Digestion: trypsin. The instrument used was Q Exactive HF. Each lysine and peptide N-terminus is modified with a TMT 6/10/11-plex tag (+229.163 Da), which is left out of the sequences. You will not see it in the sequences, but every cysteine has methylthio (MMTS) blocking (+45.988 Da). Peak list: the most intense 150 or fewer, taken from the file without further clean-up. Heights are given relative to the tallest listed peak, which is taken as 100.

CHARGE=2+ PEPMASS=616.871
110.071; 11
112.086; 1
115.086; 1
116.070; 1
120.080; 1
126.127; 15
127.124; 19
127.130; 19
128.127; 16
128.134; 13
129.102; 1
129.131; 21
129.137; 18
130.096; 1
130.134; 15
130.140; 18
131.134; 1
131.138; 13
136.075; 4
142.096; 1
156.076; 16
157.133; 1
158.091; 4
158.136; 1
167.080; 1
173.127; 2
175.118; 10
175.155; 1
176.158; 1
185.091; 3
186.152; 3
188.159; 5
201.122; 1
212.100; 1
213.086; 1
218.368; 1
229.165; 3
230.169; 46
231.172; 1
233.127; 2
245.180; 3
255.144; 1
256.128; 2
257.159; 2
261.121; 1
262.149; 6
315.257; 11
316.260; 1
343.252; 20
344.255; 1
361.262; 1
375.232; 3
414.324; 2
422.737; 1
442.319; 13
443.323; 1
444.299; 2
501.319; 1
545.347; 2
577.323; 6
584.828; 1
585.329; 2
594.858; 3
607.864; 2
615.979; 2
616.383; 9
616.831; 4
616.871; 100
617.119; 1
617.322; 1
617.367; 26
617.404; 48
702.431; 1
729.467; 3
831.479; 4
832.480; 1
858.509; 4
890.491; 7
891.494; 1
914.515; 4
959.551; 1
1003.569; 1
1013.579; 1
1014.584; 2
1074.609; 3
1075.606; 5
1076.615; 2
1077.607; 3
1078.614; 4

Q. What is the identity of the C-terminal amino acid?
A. Arginine, symbol R.

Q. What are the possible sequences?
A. {"ITTAIETVR": 0.99}

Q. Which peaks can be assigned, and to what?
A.
175.118,y1 +R
375.232,y3 +TV
890.491,y8
343.252,b1 +I
444.299,b2 +T
545.347,b3 +T
729.467,b5 +AI
858.509,b6 +E
959.551,b7 +T
158.091,y1-NH3
257.159,y2-NH3
315.257,a1
607.864,precursor-H2O 2+
616.871,precursor 2+
112.086,imm(R-NH3)
230.169,whole tag
126.127,reporter
127.124,reporter
127.130,reporter
128.127,reporter
128.134,reporter
129.131,reporter
129.137,reporter
130.134,reporter
130.140,reporter
131.134,reporter
131.138,reporter
231.172,whole tag M+1
316.260,a1 M+1
344.255,b1 M+1
617.367,precursor 2+ M+1
891.494,y8 M+1

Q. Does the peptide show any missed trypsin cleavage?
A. No.

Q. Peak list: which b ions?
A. b1, b2, b3, b5, b6 and b7.

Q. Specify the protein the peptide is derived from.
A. Transcobalamin-2 (Tcn2, Q9R0D6, Rattus norvegicus), residues 222 to 230.

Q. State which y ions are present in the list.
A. y1, y3 and y8.